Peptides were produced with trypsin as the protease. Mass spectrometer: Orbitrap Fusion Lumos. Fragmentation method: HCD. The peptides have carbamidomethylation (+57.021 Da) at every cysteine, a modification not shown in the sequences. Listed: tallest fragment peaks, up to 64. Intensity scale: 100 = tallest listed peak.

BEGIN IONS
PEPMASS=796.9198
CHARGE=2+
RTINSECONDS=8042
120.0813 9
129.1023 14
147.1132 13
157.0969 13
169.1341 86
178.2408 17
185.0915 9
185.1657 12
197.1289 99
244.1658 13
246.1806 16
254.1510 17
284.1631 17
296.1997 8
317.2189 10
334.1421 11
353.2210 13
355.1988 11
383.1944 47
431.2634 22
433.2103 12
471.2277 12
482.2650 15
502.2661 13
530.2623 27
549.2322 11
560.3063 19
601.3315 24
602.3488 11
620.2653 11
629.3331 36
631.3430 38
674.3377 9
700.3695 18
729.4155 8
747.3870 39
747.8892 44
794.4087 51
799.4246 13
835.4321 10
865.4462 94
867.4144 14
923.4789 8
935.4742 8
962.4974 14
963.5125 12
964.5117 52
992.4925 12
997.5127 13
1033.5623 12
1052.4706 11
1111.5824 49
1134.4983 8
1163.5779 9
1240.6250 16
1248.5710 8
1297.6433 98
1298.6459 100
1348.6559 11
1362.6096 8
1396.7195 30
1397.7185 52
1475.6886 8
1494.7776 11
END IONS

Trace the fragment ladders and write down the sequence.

The precursor is at m/z 796.9198, its charge is 2+, and its neutral mass is 1591.825 Da.

Stepping through the y ions from the C-terminus, beginning from water plus a proton (19.018):
y1 147.1132: +128.0954 = K
y2 246.1806: +99.0674 = V
y3 317.2189: +71.0383 = A
y4 431.2634: +114.0445 = N
y5 560.3063: +129.0429 = E
y6 631.3430: +71.0367 = A
y7 794.4087: +163.0657 = Y
y8 865.4462: +71.0375 = A
y9 964.5117: +99.0655 = V
y10 1111.5824: +147.0707 = F
y11 1240.6250: +129.0426 = E
y12 1297.6433: +57.0183 = G
y13 1396.7195: +99.0762 = V
Last y -> MH+ (whole peptide): 196.11 = a gap that fits P + V (order open)

b series from the N-terminal end, starting value H+ (1.007):
b2 197.1289: +196.1216 = a gap that fits P + V (order open)
b3 296.1997: +99.0708 = V
b4 353.2210: +57.0213 = G
b5 482.2650: +129.0440 = E
b6 629.3331: +147.0681 = F
b? 962.4974: +333.1643 = a gap that fits F + W (order open)

From these steps alone: <196.1216>VGEFVAYAENAVK.

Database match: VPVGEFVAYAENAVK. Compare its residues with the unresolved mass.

196.1216: VP, 196.121 by calculation
Its calculated mass is 1591.825 Da, and the precursor gives 1591.825.

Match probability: 99%
Annotated peaks:
- 147.11: y1
- 246.18: y2
- 317.22: y3
- 431.26: y4
- 560.31: y5
- 631.34: y6
- 794.41: y7
- 865.45: y8
- 964.51: y9
- 1111.58: y10
- 1240.63: y11
- 1297.64: y12
- 1396.72: y13
- 747.39: y14²⁺
- 197.13: b2
- 296.20: b3
- 353.22: b4
- 482.27: b5
- 629.33: b6
- 962.50: b9
- 129.10: y1-H2O
- 169.13: a2
- 157.10: internal VG
- 254.15: internal PVG
- 334.14: internal GEF
- 383.19: internal PVGE
- 433.21: internal VGEF
- 530.26: internal PVGEF
- 120.08: imm(F)
- 747.89: y14²⁺ M+1
- 1298.65: y12 M+1